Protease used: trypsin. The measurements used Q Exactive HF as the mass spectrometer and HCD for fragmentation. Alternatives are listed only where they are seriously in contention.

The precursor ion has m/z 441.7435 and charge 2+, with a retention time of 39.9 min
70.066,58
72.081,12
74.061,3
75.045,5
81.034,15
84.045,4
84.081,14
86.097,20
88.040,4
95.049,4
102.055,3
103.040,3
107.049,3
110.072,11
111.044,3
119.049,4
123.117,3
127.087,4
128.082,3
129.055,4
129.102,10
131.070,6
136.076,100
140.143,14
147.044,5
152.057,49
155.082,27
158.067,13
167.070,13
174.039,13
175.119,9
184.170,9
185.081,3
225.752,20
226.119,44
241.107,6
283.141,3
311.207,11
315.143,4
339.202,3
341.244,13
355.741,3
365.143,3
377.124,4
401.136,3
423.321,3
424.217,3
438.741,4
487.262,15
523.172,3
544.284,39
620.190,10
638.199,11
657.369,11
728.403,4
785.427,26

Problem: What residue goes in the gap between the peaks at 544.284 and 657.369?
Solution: Peak-to-peak difference 113.085; matches leucine or isoleucine (L/I), residue mass 113.084.

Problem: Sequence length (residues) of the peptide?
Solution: The peptide is 10 residues long.

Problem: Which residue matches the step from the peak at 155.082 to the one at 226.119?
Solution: Observed difference: 71.037. Matching residue: alanine (A). Residue mass: 71.037.

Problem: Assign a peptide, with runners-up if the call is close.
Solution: PGAIGPGGTR
Certainty: 0.99

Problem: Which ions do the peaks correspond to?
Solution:
* 70.066 = immonium P
* 226.119 = b3
* 544.284 = y6
* 155.082 = b2
* 785.427 = y9
* 86.097 = immonium L/I
* 487.262 = y5
* 657.369 = y7
* 311.207 = a4
* 175.119 = y1
* 728.403 = y8
* 127.087 = a2
* 339.202 = b4
* 74.061 = immonium T

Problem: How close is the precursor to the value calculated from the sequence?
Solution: Calculated m/z: 441.7432; error: +0.6 ppm.